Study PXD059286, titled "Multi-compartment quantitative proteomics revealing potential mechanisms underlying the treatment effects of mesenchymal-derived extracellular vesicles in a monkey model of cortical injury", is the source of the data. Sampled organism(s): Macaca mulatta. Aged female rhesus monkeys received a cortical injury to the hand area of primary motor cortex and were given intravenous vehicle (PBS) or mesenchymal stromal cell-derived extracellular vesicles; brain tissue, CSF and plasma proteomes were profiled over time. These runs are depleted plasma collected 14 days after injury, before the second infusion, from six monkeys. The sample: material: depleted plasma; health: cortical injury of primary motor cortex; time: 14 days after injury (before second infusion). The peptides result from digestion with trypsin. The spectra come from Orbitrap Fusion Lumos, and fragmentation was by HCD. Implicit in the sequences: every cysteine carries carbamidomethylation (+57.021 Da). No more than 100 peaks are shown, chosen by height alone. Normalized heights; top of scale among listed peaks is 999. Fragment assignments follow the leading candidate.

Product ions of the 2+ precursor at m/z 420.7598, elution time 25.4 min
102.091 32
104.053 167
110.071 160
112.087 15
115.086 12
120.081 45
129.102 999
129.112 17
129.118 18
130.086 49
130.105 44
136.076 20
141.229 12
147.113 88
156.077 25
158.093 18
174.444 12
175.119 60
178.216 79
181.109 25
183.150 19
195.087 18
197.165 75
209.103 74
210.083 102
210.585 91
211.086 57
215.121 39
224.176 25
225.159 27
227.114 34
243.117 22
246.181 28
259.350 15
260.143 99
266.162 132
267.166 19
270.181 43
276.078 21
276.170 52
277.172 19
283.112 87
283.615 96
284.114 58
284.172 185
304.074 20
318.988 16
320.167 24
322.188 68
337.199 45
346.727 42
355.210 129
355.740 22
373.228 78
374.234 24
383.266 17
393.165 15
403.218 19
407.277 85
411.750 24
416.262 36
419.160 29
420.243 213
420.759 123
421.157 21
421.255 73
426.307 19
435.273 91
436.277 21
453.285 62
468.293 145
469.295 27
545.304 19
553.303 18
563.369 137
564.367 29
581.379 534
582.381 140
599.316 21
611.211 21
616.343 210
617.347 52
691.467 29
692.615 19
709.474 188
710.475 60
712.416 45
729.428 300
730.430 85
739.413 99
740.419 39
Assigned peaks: 104.05 immonium M, 110.07 immonium H, 129.10 y1-18, 130.09 y1-17, 147.11 y1, 243.12 b2-17, 260.14 b2, 266.16 y2-18, 267.17 y2-18 isotope, 284.17 y2, 322.19 LAH internal, 337.20 y3-18, 346.73 y6-17^2+, 355.21 y3, 373.23 b3, 374.23 b3 isotope, 420.76 p^2+, 426.31 KLLA internal, 435.27 LLAH internal, 436.28 LLAH internal isotope, 468.29 y4, 469.30 y4 isotope, 581.38 y5, 582.38 y5 isotope, 709.47 y6, 710.48 y6 isotope
Assignment: MKLLAHK (almost certain)
PTMs: none
Elemental formula: C38H69N11O8S
Error: -0.1 ppm
Measured neutral mass: 839.505 Da